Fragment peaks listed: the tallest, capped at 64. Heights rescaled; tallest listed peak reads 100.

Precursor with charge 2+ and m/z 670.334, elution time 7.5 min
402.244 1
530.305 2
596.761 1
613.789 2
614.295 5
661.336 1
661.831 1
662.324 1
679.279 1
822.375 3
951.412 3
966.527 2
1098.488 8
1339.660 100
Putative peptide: IKFEM(diox)EQNLR (confidence 90%)
Modifications: dioxidation on M5 | Chemical formula: C57H94N16O19S | Monoisotopic mass: 1338.6602 Da | Protein match: Keratin, type I cytoskeletal 9 (KRT9, P35527) | Protein positions: 241-250 | Taxon: Homo sapiens | Residues whose order the peaks leave open: M5-E6, N8-R10
Fragment ions: y3 at 402.244, y4 at 530.305, y9^2 at 613.789, precursor-18^2 at 661.336, precursor-17^2 at 661.831, y6 at 822.375, y7 at 951.412, y8 at 1098.488, precursor at 1339.660

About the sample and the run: Organism(s): Homo sapiens. Cleaved with trypsin. Spectra were recorded on timsTOF Pro using CID fragmentation.